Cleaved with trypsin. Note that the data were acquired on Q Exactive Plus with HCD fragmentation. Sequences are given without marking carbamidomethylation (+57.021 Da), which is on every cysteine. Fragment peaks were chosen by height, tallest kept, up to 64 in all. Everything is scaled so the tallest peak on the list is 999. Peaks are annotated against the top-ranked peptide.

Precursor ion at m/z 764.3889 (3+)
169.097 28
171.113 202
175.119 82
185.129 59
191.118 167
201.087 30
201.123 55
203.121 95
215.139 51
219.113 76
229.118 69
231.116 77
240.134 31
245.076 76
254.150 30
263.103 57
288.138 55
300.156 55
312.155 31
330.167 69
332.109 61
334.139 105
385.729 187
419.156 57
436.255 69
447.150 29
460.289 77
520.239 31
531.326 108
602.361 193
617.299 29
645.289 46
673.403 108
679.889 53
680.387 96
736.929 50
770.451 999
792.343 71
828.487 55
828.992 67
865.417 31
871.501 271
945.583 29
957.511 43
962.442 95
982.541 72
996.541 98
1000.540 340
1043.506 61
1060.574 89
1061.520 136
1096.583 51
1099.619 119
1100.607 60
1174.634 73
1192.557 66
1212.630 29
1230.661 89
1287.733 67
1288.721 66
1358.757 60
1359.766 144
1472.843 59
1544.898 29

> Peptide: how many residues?
22 residues long.

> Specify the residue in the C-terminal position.
Residue: arginine (R).

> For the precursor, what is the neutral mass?
In daltons, 2290.145, from (m/z − 1.00728) × 3.

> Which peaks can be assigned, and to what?
| m/z | ion |
|---|---|
| 175.119 | y1 +R |
| 460.289 | y4 +TIA |
| 531.326 | y5 +A |
| 602.361 | y6 +A |
| 673.403 | y7 +A |
| 770.451 | y8 +P |
| 385.729 | y8++ |
| 871.501 | y9 +T |
| 436.255 | y9++ |
| 1000.540 | y10 +E |
| 1099.619 | y11 +V |
| 1230.661 | y12 +M |
| 219.113 | b2 +AF |
| 334.139 | b3 +D |
| 792.343 | b7 |
| 962.442 | b9 +IG |
| 1061.520 | b10 +V |
| 1192.557 | b11 +M |
| 982.541 | y10-H2O |
| 1212.630 | y12-H2O |
| 645.289 | b6-H2O |
| 1043.506 | b10-H2O |
| 191.118 | a2 |
| 169.097 | int(PA) |
| 171.113 | int(IG) |
| 185.129 | int(IA) |
| 201.123 | int(SI) |
| 203.121 | int(VM-CO) |
| 215.139 | int(TI) |
| 229.118 | int(VE) |
| 231.116 | int(VM) |
| 240.134 | int(PAA) |
| 245.076 | int(DE) |
| 263.103 | int(FD) |
| 288.138 | int(GVM) |
| 300.156 | int(EIG) |
| 312.155 | int(ESI-H2O) |
| 330.167 | int(ESI) |
| 332.109 | int(DES) |

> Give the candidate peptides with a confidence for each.
AFDESIEIGVMVETPAAATIAR
Certainty: confident